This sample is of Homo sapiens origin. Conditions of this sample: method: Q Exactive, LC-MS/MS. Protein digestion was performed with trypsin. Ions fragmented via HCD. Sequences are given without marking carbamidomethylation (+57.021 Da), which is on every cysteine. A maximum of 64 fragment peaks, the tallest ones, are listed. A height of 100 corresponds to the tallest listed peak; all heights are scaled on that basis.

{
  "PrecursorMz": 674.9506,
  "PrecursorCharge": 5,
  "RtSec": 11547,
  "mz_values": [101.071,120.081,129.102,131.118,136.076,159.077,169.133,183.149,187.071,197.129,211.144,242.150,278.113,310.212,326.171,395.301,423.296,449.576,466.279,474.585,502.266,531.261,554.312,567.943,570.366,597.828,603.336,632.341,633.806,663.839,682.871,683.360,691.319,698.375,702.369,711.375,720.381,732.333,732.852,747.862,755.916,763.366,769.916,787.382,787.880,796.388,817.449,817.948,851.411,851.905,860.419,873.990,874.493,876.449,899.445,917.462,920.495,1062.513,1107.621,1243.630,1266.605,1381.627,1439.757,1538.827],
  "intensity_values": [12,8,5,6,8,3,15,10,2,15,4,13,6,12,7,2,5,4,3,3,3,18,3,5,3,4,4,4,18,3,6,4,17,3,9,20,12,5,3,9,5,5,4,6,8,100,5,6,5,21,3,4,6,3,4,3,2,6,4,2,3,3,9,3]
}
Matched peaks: [(466.279, "y3"), (603.336, "y4"), (763.366, "y5"), (876.449, "y6"), (1062.513, "y8"), (1266.605, "y10"), (633.806, "y10++"), (1381.627, "y11"), (691.319, "y11++"), (747.862, "y12++"), (796.388, "y13++"), (531.261, "y13+++"), (860.419, "y14++"), (197.129, "b2"), (310.212, "b3"), (423.296, "b4"), (570.366, "b5"), (1107.621, "b10"), (554.312, "b10++"), (597.828, "b11++"), (1439.757, "b14"), (720.381, "b14++"), (1538.827, "b15"), (769.916, "b15++"), (129.102, "y1-H2O"), (787.382, "y13-H2O++"), (787.880, "y13-NH3++"), (851.411, "y14-H2O++"), (851.905, "y14-NH3++"), (632.341, "b12-H2O++"), (682.871, "b13-H2O++"), (711.375, "b14-H2O++"), (817.449, "b16-H2O++"), (169.133, "a2"), (395.301, "a4"), (159.077, "internal-TG"), (183.149, "internal-PL-CO"), (187.071, "internal-GE"), (211.144, "internal-PL"), (242.150, "internal-LQ"), (326.171, "internal-PLD"), (101.071, "imm Q"), (120.081, "imm F"), (136.076, "imm Y"), (817.948, "b16-H2O++ M+1")]
First choice: PVLLFLTHGESSTGVLQPLDGFGELCHRYK
Conf.: 99%
Alternative assignments: none close
Calculated mass: 3369.7180 Da | Matched intensity: 85% | Bond coverage: 18 of 29 | From protein: Alanine--glyoxylate aminotransferase (AGXT, P21549) | Protein positions: 148-177 | Precursor neutral mass: 3369.717 Da | Order not shown by the fragments: P1-V2, L6-E10, S12-G14, G21-F22, G23-E24, R28-K30